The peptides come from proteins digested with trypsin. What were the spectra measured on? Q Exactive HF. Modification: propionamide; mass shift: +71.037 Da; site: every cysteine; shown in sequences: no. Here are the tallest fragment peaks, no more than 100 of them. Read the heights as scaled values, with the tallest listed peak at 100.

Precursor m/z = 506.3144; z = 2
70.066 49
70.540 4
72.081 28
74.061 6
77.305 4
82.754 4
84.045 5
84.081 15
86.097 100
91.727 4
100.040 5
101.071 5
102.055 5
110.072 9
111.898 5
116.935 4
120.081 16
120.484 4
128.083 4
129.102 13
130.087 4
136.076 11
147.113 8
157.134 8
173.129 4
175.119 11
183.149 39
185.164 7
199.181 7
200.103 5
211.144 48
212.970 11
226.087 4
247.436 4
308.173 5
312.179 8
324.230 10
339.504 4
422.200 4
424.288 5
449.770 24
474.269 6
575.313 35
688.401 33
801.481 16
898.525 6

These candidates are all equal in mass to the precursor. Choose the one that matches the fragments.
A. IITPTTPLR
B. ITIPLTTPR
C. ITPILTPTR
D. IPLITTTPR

Best fit: D
Series b and y, matched ions: 3 for A, 4 for B, 4 for C and 9 for D.

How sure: confident
Labelled peaks: immonium P = 70.066, immonium T = 74.061, immonium L/I = 86.097, y1 = 175.119, a2 = 183.149, b2 = 211.144, b3 = 324.230, y8++ = 449.770, y4 = 474.269, y5 = 575.313, y6 = 688.401, y7 = 801.481, y8 = 898.525